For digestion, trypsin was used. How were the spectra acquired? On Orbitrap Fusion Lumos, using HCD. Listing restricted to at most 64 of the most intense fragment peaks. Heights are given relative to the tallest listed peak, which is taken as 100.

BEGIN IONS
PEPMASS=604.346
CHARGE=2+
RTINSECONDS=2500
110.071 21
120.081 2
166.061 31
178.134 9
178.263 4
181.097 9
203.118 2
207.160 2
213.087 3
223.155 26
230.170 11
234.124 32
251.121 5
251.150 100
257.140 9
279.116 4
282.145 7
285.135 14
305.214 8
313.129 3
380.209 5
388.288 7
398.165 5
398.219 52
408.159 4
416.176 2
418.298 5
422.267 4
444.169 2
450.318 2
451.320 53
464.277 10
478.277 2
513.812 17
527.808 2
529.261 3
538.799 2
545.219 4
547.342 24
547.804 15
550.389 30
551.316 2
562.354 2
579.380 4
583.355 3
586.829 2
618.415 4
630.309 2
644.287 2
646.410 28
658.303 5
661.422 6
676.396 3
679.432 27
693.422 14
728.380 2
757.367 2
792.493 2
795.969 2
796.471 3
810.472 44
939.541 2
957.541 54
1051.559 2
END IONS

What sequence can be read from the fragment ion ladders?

Precursor (2+) at m/z 604.346: neutral mass 1206.677 Da.

y series read C-terminus first; origin at water plus a proton (19.018):
y1 451.320: +432.302 = K(+304.21)
y2 550.389: +99.069 = V
y3 679.432: +129.043 = E
y4 810.472: +131.040 = M
y5 957.541: +147.069 = F
What is left from the last y ion to MH+: 250.14 = possibly H + L/I

Start at 1.007 (a proton) and follow the b series from the N-terminus:
b2 251.150: +250.143 = possibly H + L/I
b3 398.219: +147.069 = F
b4 529.261: +131.042 = M
b5 658.303: +129.042 = E
b6 757.367: +99.064 = V
What is left from the last b ion to MH+ less water: 432.31 = K(+304.21)

Sequence with mass gaps: [gap 250.143]FMEVK(+304.21).

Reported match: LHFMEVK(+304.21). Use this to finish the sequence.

Gap 250.143 -> LH (250.143)
Total: 1206.676 Da calculated, 1206.677 Da from the precursor.

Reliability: almost certain
Annotation: 451.32 [y1 +K(+304.21)], 550.39 [y2 +V], 679.43 [y3 +E], 810.47 [y4 +M], 957.54 [y5 +F], 547.80 [y6++ +H], 251.15 [b2 +LH], 398.22 [b3 +F], 529.26 [b4 +M], 658.30 [b5 +E], 757.37 [b6 +V], 661.42 [y3-H2O], 538.80 [y6-H2O++], 380.21 [b3-H2O], 223.16 [a2], 630.31 [a5], 251.12 [int FM-CO], 257.14 [int HF-CO], 279.12 [int FM], 285.14 [int HF], 408.16 [int FME], 416.18 [int HFM], 545.22 [int HFME], 110.07 [Imm-H], 120.08 [Imm-F], 305.21 [tag ion]